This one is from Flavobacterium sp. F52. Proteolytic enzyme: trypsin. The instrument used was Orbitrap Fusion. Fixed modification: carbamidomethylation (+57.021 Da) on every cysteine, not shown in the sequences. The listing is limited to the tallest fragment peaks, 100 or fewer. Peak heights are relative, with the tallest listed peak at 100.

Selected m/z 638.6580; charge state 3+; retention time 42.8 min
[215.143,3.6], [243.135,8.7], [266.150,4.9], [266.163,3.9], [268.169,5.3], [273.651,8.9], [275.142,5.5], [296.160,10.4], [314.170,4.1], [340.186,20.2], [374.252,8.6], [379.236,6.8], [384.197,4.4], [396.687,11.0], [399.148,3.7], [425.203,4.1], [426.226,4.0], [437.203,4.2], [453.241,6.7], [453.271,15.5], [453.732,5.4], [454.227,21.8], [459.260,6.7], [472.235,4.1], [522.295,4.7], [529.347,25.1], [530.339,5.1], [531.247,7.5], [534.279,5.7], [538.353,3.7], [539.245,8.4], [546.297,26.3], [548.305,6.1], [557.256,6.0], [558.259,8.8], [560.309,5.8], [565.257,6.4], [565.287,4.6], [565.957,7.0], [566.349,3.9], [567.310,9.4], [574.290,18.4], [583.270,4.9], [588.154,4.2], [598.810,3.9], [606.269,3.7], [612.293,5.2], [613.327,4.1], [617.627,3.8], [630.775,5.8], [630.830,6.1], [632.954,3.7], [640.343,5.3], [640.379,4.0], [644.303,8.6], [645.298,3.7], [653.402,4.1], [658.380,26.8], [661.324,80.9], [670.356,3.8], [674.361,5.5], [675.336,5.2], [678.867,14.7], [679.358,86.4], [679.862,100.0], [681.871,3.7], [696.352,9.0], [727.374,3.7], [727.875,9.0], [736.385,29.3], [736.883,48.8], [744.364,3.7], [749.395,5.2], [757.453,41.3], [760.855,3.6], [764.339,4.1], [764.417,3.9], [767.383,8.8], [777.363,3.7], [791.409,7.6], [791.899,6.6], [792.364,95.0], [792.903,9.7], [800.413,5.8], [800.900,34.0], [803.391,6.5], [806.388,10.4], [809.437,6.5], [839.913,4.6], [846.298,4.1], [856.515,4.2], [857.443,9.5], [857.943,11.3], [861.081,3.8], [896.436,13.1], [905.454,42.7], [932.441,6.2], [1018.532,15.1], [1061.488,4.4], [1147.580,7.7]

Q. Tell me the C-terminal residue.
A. R = arginine.

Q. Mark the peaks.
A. {"374.252": "y3+ +AKR", "546.297": "y5+ +GD", "273.651": "y5++", "661.324": "y6+ +N[+0.9840]", "792.364": "y7+ +M", "396.687": "y7++", "905.454": "y8+ +L", "1018.532": "y9+ +L", "1147.580": "y10+ +E", "574.290": "y10++", "630.830": "y11++ +L", "679.358": "y12++ +P", "736.385": "y13++ +N", "800.900": "y14++ +E", "857.443": "y15++ +L", "314.170": "b3+ +EAL", "557.256": "b5+ +EN", "767.383": "b7+ +PL", "896.436": "b8+ +E", "644.303": "y6-NH3+", "565.287": "y10-H2O++", "670.356": "y12-H2O++", "727.374": "y13-H2O++", "727.875": "y13-NH3++", "791.899": "y14-H2O++", "296.160": "b3-H2O+", "425.203": "b4-H2O+", "539.245": "b5-H2O+", "749.395": "b7-H2O+", "243.135": "int. LE", "340.186": "int. PLE", "453.271": "int. PLEL", "454.227": "int. LENP", "566.349": "int. PLELL", "679.862": "y12++ isotope", "736.883": "y13++ isotope", "857.943": "y15++ isotope"}

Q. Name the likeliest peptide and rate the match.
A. EALENPLELLMN[+0.9840]GDAKR
Reliability: 99%

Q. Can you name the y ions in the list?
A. y3, y5, y6, y7, y8, y9, y10, y11, y12, y13, y14 and y15.

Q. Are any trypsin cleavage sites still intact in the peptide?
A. Yes: after K16 (1 in all).